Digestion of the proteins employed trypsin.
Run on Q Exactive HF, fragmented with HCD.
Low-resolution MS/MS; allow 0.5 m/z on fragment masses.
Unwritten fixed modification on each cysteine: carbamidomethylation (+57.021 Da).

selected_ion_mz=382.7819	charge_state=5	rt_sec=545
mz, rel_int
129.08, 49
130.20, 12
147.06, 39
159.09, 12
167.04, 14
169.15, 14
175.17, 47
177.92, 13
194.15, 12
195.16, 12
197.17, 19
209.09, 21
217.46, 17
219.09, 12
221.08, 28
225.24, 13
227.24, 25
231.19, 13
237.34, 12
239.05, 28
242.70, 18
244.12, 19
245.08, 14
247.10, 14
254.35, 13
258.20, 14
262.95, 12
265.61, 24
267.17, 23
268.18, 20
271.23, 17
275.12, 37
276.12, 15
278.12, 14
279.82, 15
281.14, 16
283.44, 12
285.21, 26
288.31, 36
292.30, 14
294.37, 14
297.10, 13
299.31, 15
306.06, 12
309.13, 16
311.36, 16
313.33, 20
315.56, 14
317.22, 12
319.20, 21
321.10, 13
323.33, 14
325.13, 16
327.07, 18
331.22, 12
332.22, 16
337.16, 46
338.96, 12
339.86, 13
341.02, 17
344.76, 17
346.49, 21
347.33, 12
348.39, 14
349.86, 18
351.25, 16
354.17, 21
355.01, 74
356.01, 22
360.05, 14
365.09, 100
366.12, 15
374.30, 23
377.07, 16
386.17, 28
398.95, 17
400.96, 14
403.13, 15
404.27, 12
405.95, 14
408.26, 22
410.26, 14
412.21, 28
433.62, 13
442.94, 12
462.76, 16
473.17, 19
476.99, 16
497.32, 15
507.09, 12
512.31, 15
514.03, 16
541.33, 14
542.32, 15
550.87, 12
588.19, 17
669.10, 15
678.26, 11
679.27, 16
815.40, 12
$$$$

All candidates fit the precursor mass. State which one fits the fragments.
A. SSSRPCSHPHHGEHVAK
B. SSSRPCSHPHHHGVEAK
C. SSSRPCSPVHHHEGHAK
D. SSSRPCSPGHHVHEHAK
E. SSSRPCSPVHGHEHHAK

Answer: C (SSSRPCSPVHHHEGHAK). Matched ions (b and y): 12 for A, 7 for B, 17 for C, 12 for D and 15 for E.

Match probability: 0.95
Annotated peaks: y1-H2O 129.08 | y1 147.06 | b2 175.17 | y3-H2O 337.16 | y3 355.01 | y3 isotope 356.01 | y4 412.21 | y8^2+ 476.99 | y5 541.33 | y6 678.26 | y7 815.40